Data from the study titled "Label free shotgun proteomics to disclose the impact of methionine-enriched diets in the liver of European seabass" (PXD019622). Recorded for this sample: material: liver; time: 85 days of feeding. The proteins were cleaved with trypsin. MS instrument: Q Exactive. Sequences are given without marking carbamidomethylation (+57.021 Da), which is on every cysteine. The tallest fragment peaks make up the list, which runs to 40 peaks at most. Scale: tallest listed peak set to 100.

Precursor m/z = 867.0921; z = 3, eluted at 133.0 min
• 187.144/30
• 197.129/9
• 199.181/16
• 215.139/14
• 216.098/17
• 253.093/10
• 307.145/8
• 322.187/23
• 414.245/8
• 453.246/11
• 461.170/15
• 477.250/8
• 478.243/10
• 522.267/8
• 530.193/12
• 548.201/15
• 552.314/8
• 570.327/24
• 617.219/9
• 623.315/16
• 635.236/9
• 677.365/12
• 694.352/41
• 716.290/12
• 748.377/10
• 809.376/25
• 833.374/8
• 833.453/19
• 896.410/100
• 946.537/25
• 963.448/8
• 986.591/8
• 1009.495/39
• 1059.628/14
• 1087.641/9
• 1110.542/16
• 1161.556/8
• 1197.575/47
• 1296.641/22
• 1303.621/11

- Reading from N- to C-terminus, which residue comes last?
  The residue is arginine (R).

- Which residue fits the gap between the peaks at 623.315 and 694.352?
  The step is 71.037; alanine (A) has residue mass 71.037 and matches it.

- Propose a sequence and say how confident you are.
  TLQGAVSPM(ox)TDSVVSTISDATAEFR (99%)

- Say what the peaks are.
  a2 187.144
b2-H2O 197.129
b2 215.139
y2 322.187
b5-H2O 453.246
int. PM(ox)TD 461.170
y4 522.267
int. PM(ox)TDS 548.201
b6-H2O 552.314
b6 570.327
y5 623.315
y6 694.352
y7 809.376
y8 896.410
y18-NH3 2+ 963.448
y9 1009.495
y10 1110.542
y11 1197.575
y12 1296.641
b13 1303.621

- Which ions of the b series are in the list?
  b2, b6 and b13.